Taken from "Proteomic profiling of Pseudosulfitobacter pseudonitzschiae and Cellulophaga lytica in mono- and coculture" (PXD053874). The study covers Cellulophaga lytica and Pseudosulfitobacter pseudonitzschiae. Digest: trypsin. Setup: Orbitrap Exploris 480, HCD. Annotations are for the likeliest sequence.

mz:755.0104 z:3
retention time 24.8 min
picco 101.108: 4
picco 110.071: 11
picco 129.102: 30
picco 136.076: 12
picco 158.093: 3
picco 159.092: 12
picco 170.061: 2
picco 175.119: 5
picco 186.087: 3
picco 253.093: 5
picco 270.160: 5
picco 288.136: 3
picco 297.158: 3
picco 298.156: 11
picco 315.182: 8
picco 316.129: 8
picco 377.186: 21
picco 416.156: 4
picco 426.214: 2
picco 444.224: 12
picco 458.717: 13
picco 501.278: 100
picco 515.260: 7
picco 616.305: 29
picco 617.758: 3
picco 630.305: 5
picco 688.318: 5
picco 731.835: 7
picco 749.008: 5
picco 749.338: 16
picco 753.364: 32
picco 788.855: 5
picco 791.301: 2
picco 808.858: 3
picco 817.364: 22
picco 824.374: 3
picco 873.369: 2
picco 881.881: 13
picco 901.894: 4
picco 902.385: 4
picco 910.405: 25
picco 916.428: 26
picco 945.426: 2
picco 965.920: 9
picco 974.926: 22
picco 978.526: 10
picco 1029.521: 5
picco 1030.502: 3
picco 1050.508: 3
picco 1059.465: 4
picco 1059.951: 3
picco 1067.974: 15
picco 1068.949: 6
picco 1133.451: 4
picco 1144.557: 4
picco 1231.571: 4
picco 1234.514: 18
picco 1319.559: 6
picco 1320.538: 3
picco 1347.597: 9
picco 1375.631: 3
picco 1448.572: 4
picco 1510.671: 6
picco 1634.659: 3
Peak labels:
- y4, 501.278
- y6, 753.364
- y5, 616.305
- y7, 916.428
- y16²⁺, 910.405
- y17²⁺, 974.926
- y15²⁺, 817.364
- y6²⁺, 377.186
- b11, 1234.514
- precursor-NH3³⁺, 749.338
- y18²⁺, 1067.974
- b15²⁺, 881.881
- y7²⁺, 458.717
- imm W, 159.092
- imm Y, 136.076
- b3, 444.224
- b2-NH3, 298.156
- imm H, 110.071
- b12, 1347.597
- y17-H2O²⁺, 965.920
- b2, 315.182
- internal WE, 316.129
- y8²⁺, 515.260
- y13²⁺, 731.835
- b13, 1510.671
- y14²⁺, 788.855
- y1, 175.119
- precursor-H2O³⁺, 749.008
- internal HD, 253.093
- y8, 1029.521
- b4, 630.305
- y12²⁺, 688.318
- y16-NH3²⁺, 901.894
- internal YHD, 416.156
- a1, 101.108
- y10, 1231.571
- y12, 1375.631
- b11²⁺, 617.758
- y15-NH3²⁺, 808.858
- internal WE-CO, 288.136
- b2²⁺, 158.093
- b8, 945.426
- b3-H2O, 426.214
- b15-NH3²⁺, 873.369
Assignment: KWEWGNSGSSDIYHDPQTR
Confidence: 0.99
Also possible: -
Precursor mass error: +0.2 ppm
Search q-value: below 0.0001
Protein match: DUF2723 domain-containing protein (Celly_1849, F0RCH5)
Protein positions: 922-940
Taxon: Cellulophaga lytica
Order not shown by the fragments: S10-D11, P16-T18